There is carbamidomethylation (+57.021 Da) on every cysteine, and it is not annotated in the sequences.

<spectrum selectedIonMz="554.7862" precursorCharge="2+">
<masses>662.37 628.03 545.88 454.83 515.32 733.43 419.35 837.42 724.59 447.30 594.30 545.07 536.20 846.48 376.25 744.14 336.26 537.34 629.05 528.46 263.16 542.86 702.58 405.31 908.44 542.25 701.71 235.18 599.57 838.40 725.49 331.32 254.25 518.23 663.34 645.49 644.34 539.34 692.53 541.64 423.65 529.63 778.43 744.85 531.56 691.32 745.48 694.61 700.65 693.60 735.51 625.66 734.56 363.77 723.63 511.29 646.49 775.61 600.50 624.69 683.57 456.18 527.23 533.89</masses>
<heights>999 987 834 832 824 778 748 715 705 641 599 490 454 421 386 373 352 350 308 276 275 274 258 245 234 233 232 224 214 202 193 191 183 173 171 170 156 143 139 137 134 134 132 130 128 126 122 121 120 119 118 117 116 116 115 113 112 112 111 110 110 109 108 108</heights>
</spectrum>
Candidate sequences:
1. DFLAFPSPSK [99%]
Mods: none
Precursor error: -2.0 ppm
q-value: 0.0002
Precursor neutral mass: 1107.558 Da
Fragment assignments: 331.32 is y3, 515.32 is y5, 662.37 is y6, 733.43 is y7, 846.48 is y8, 263.16 is b2, 376.25 is b3, 447.30 is b4, 594.30 is b5, 691.32 is b6, 778.43 is b7, 644.34 is y6-H2O, 235.18 is a2, 545.88 is precursor-H2O++, 663.34 is y6 M+1, 734.56 is y7 M+1

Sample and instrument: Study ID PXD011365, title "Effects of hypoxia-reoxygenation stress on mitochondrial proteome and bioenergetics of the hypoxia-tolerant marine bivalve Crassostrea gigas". The material is from Magallana gigas. Sample details: material: gill mitochondria; extract: phosphoprotein-enriched mitochondrial proteins. Cleaved with trypsin. Fragment masses are of low resolution, good to about 0.5 m/z.